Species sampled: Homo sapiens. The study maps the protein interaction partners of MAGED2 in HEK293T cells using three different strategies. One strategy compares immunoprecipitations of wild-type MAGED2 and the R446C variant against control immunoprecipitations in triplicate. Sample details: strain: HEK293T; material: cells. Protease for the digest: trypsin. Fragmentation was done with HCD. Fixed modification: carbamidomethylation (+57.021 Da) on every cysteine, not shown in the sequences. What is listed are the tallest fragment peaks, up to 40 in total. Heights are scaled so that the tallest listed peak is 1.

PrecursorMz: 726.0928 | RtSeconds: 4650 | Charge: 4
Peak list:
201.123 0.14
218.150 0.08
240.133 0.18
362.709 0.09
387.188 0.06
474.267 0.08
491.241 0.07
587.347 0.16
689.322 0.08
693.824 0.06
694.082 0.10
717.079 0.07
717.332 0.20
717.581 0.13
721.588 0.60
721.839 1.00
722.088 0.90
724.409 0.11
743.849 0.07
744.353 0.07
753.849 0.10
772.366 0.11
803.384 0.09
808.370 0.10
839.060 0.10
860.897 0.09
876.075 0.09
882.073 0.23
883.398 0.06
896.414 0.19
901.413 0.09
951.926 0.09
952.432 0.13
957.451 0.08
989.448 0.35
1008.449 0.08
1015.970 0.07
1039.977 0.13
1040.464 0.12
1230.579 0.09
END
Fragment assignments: p-NH3++++ at 721.839, p-NH3++++ isotope at 722.088, p-H2O++++ at 721.588, y21+++ at 882.073, b2-H2O+ at 240.133, y5+ at 587.347, y2-NH3+ at 201.123, y15++ isotope at 952.432, y6+ at 724.409, y18+++ at 772.366, y20+++ at 839.060, y13++ at 808.370, y15++ at 951.926, b14++ at 901.413, y6++ at 362.709, y4+ at 474.267, y2+ at 218.150, y12++ isotope at 744.353, b8-H2O++ at 491.241, y12++ at 743.849, b3+ at 387.188
Match: EKEAEHFKTWEEQEDNFHLQQAK
P(correct): 0.99
Molecular formula: C128H185N35O43 | Matched intensity: 67% | Protein's organism: Homo sapiens | Neutral mass: 2900.342 Da | Order not fixed by the main ion series: E1-K2, A4-E5, H6-K8, T9-W10, E12-E14, D15-F17, A22-K23